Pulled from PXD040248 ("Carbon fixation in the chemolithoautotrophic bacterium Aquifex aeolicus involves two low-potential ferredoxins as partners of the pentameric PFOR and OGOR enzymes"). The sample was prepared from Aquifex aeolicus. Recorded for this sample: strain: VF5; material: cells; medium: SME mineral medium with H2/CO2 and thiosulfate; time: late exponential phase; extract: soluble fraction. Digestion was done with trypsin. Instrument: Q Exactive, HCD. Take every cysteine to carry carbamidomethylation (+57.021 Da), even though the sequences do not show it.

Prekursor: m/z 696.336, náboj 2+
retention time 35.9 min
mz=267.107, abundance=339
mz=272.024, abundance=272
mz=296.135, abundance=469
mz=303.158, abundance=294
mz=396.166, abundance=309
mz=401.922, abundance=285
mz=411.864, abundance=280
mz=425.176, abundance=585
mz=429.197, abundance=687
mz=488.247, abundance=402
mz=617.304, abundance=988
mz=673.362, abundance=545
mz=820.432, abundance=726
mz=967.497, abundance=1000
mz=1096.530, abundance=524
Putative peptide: SAHEFFGKPSER (high)
Modified residues: none
Chemical formula: C62H90N18O19
Calculated monoisotopic mass: 1390.6630 Da
Intensity explained: 66%
Backbone bonds with an ion: 6 of 11
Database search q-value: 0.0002
Source protein: UDP-N-acetylmuramoyl-L-alanyl-D-glutamate--2,6-diaminopimelate ligase (murE, O67631)
Protein's organism: Aquifex aeolicus
Measured neutral mass: 1390.657 Da
Order taken from the database: S1-A2, G7-K8, P9-R12
Peak assignments:
488.247 y4
673.362 y6
820.432 y7
967.497 y8
617.304 y10²⁺
296.135 b3
425.176 b4
267.107 internal HE